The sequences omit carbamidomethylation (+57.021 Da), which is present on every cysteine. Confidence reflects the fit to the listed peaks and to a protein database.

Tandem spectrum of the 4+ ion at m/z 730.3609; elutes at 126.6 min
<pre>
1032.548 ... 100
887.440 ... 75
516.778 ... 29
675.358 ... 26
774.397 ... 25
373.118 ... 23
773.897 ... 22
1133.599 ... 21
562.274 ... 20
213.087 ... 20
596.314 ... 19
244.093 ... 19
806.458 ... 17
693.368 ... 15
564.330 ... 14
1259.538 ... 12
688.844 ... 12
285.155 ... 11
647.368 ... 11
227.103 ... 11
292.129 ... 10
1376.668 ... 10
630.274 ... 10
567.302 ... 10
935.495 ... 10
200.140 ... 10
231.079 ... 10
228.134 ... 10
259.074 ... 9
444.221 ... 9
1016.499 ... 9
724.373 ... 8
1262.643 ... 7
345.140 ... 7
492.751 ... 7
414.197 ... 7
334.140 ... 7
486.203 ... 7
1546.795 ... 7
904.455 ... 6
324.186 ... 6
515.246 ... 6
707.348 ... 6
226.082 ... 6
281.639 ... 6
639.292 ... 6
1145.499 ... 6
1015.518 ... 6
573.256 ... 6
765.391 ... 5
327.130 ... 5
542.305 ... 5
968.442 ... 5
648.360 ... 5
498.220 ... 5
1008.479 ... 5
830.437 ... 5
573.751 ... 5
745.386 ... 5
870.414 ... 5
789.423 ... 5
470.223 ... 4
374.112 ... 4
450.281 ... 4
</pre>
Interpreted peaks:
200.140: internal LN-CO
213.087: internal PD
226.082: internal NE-H2O
227.103: internal PE
228.134: internal LN
244.093: internal NE
281.639: b4++
285.155: internal GLN
292.129: b2
327.130: internal NET-H2O
345.140: internal NET
373.118: internal DPC
414.197: internal GLNE
444.221: b7++
450.281: y3
486.203: internal PCN[Deamidated]I
492.751: b8++
516.778: y8++
562.274: b4
564.330: y4
567.302: y9++
630.274: b10++
647.368: a5
675.358: b5
688.844: y11++
693.368: y5
745.386: y12++
765.391: y13-NH3++
773.897: y13++
774.397: y13++ M+1
789.423: y6-NH3
806.458: y6
830.437: y14++
870.414: b7-NH3
887.440: b7
935.495: y7
1015.518: y8-NH3
1016.499: y17++
1032.548: y8
1133.599: y9
1259.538: b10
1262.643: y10
1376.668: y11
1546.795: y13
Shortlist:
#1 YQNRIPDPCN[Deamidated]IGLNETPEIENRFK, very likely, 85%
Formula: C126H196N36O42S | Monoisotopic mass: 2917.4029 Da | Error: +4.0 ppm | Explained intensity: 83% | Bond coverage: 17 of 23 | Protein: ATP synthase subunit d, mitochondrial (atp-5, Q17763) | Residues: 154-177 | Order not shown by the fragments: Y1-Q2, N3-R4, P6-D7, C9-N10, R22-K24

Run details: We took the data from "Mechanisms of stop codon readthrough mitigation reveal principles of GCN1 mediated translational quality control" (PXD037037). Species listed for the study: Caenorhabditis elegans and Homo sapiens. Proteins were subjected to digestion with trypsin. Mass spectrometer Q Exactive HF, fragmentation HCD.